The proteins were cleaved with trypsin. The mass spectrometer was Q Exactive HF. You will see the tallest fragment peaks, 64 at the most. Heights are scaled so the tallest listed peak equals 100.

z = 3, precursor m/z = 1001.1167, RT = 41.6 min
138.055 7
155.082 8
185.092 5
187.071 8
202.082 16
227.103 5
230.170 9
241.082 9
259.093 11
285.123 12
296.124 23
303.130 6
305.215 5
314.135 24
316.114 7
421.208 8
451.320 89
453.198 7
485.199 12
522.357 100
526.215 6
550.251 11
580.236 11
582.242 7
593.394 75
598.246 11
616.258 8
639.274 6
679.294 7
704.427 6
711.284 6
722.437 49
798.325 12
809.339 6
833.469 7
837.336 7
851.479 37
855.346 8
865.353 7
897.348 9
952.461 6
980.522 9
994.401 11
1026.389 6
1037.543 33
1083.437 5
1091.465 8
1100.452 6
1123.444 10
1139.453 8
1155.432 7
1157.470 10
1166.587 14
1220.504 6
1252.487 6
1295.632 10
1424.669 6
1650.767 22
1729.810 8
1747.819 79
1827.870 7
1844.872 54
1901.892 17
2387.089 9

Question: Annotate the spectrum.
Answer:
522.357	y2
451.320	y1
1747.819	y13
593.394	y3
1844.872	y14
722.437	y4
851.479	y5
1037.543	y7
314.135	PSE internal
296.124	PSE-H2O internal
1650.767	y12
1901.892	y15
202.082	b2
1166.587	y8
485.199	PDSGQ internal
285.123	b3-H2O
550.251	PPPEE internal
259.093	EE internal
598.246	b6-H2O
1157.470	b12
1295.632	y9
241.082	EE-H2O internal
980.522	y6
1729.810	y13-H2O
155.082	GP internal
421.208	PPPE internal
187.071	EG internal
616.258	b6
1139.453	b12-H2O
316.114	EEG internal
679.294	PPPEEE internal
453.198	PPEE internal
833.469	y5-H2O
582.242	PPEEE internal
526.215	PSEPD internal
704.427	y4-H2O
1100.452	b11
711.284	PPEEEE internal
303.130	b3
1424.669	y10
185.092	PS internal
305.215	intact tag
227.103	EP internal

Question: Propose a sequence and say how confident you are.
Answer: NSTPSEPDSGQGPPPEEEEGEEEAAK(+304.21)
Reliability: confident

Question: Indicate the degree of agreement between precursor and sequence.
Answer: The calculated m/z is 1001.1166, so the error is +0.1 ppm.